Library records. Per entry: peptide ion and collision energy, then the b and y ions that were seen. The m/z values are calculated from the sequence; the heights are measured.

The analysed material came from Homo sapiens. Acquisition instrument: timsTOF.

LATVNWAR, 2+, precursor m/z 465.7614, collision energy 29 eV
246.156 40 y2+
286.176 28 b3+
432.235 41 y3+
546.278 100 y4+
645.347 79 y5+
685.367 10 b6+
746.394 71 y6+
756.404 20 b7+
817.432 55 y7+

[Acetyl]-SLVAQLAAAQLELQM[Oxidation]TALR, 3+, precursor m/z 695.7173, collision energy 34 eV
243.134 51 b2+
342.202 52 b3+
413.239 13 b4+
541.298 4 b5+
607.323 6 y5+
645.348 5 y11++
654.382 7 b6+
716.385 68 y13++
725.419 3 b7+
772.927 42 y14++
867.493 5 b9+
872.475 100 y16++
922.009 43 y17++
978.551 6 y18++
995.552 2 b10+
1431.762 6 y13+
1544.846 3 y14+

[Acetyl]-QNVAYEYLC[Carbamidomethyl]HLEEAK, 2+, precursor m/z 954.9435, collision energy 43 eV
384.188 19 b3+
455.225 22 b4+
476.235 61 y4+
618.288 100 b5+
726.378 58 y6+
886.409 34 y7+
1291.599 30 y10+
1454.662 29 y11+

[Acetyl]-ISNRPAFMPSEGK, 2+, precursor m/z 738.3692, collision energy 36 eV
357.177 38 b3+
420.209 81 y4+
513.278 100 b4+
517.262 63 y5+
648.302 66 y6+
681.368 69 b6+
828.436 38 b7+
959.477 24 b8+
963.460 29 y9+
1056.530 27 b9+
1143.562 42 b10+
1272.604 27 b11+
1329.626 33 b12+

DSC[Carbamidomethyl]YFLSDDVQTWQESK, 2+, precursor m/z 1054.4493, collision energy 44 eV
234.145 37 y2+
363.097 100 b3+
363.187 18 y3+
491.246 22 y4+
526.160 45 b4+
673.229 35 b5+
677.325 99 y5+
778.373 51 y6+
786.313 47 b6+
873.345 28 b7+
906.432 49 y7+
988.372 43 b8+
1005.500 24 y8+
1103.399 48 b9+
1120.527 18 y9+
1202.467 29 b10+
1235.554 34 y10+
1322.586 46 y11+
1330.526 39 b11+
1431.573 32 b12+
1435.670 47 y12+
1617.653 23 b13+

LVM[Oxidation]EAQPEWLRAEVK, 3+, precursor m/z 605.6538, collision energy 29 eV
688.333 78 b6+
728.383 70 y12++
785.390 72 b13++
851.435 100 y14++
901.525 66 y7+
914.429 63 b8+
1326.716 40 y11+

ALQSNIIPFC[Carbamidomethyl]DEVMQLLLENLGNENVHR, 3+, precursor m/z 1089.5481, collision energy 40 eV
312.178 51 y2+
313.187 80 b3+
411.246 64 y3+
514.262 34 b5+
627.346 74 b6+
740.430 100 b7+
1004.518 32 y17++
1052.523 42 y9+
1215.581 60 y20++
1264.107 40 y21++
1320.649 54 y22++

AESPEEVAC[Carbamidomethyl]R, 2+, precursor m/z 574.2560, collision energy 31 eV
201.087 39 b2+
288.119 19 b3+
335.150 30 y2+
406.187 23 y3+
505.255 30 y4+
634.298 12 y5+
643.257 22 b6+
763.340 27 y6+
860.393 100 y7+
947.425 39 y8+

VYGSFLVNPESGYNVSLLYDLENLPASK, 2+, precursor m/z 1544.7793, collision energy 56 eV
402.235 100 y4+
515.319 55 y5+
554.261 24 b5+
629.362 61 y6+
667.345 35 b6+
758.404 49 y7+
766.413 42 b7+
871.488 18 y8+
880.456 66 b8+
986.515 17 y9+
1106.552 41 b10+
1149.579 26 y10+
1193.584 28 b11+
1262.663 21 y11+
1375.747 16 y12+
1413.668 29 b13+
1462.779 38 y13+
1561.847 22 y14+

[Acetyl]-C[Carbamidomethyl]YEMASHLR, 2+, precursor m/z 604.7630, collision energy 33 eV
288.203 13 y2+
366.112 28 b2+
425.262 27 y3+
495.154 47 b3+
512.294 28 y4+
583.331 53 y5+
626.195 13 b4+
697.232 9 b5+
714.372 100 y6+
784.264 13 b6+
843.414 95 y7+
921.323 12 b7+
1006.477 15 y8+
1034.407 12 b8+

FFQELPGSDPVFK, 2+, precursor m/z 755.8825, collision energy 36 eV
294.181 26 y2+
295.144 61 b2+
393.250 23 y3+
423.203 73 b3+
490.302 25 y4+
552.245 61 b4+
605.329 22 y5+
665.329 51 b5+
692.361 7 y6+
749.383 10 y7+
846.436 100 y8+
906.436 10 b8+
959.520 38 y9+
1021.463 11 b9+
1088.562 23 y10+
1216.621 45 y11+
1217.584 10 b11+
1364.652 26 b12+

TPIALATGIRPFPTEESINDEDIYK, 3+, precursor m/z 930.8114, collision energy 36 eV
310.176 50 y2+
383.229 54 b4+
423.260 39 y3+
496.313 36 b5+
538.287 45 y4+
548.761 85 y9++
567.350 52 b6+
619.866 78 b12++
667.330 30 y5+
668.393 23 b13++
668.398 31 b7+
677.804 100 y11++
725.419 42 b8+
783.438 45 b15++
896.400 87 y7+
898.915 31 y15++
948.017 40 b18++
976.965 63 y16++
1009.484 40 y8+
1033.507 40 y17++
1062.018 45 y18++
1062.552 34 b20++
1096.516 24 y9+
1112.542 68 y19++
1148.061 42 y20++
1204.603 60 y21++
1225.558 28 y10+
1238.726 21 b12+
1240.121 23 y22++
1241.129 51 b23++
1296.663 83 y23++
1322.661 35 b24++

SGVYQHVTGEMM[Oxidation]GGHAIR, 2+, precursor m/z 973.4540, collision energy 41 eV
496.299 77 y4+
535.251 51 b5+
553.320 37 y5+
672.310 47 b6+
771.378 100 b7+
888.418 62 y8+
1175.530 43 y11+
1274.598 71 y12+
1411.657 42 y13+